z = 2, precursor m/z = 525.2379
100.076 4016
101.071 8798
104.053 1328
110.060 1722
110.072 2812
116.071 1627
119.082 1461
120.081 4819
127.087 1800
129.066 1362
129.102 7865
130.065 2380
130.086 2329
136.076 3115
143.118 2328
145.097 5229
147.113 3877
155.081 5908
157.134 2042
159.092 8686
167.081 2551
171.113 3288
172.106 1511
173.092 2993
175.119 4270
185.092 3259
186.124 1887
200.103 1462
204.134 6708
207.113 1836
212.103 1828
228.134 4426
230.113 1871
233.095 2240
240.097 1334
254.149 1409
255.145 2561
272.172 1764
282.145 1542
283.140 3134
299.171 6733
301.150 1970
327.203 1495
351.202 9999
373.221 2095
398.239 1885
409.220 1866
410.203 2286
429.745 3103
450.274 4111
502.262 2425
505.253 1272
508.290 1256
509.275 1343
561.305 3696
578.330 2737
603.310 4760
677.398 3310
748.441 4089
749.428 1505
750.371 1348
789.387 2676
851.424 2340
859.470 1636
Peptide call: EMWTETPR 99%
Molecular formula: C45H68N12O15S | Explained intensity: 17% | Backbone bonds with an ion: 6 of 7 | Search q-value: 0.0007 | Protein: Small nuclear ribonucleoprotein Sm D2 (NCU03778, Q1K7A3) | Residues: 80-87 | Organism: Neurospora crassa | Precursor neutral mass: 1048.461 Da
Peaks accounted for: 104.053 = Imm-M; 159.092 = Imm-W; 175.119 = y1; 233.095 = a2; 255.145 = y2-NH3; 272.172 = y2; 373.221 = y3; 502.262 = y4; 603.310 = y5; 789.387 = y6

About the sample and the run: Biological source: Neurospora crassa. Sample details: strain: FGSC 2489; genotype: wild type; medium: Vogel's salts, pre-grown on 2% sucrose; treatment: glucomannodextrins; dose: 2 mM; time: 2 minute. For digestion, trypsin was used. The instrument in this experiment was Q Exactive.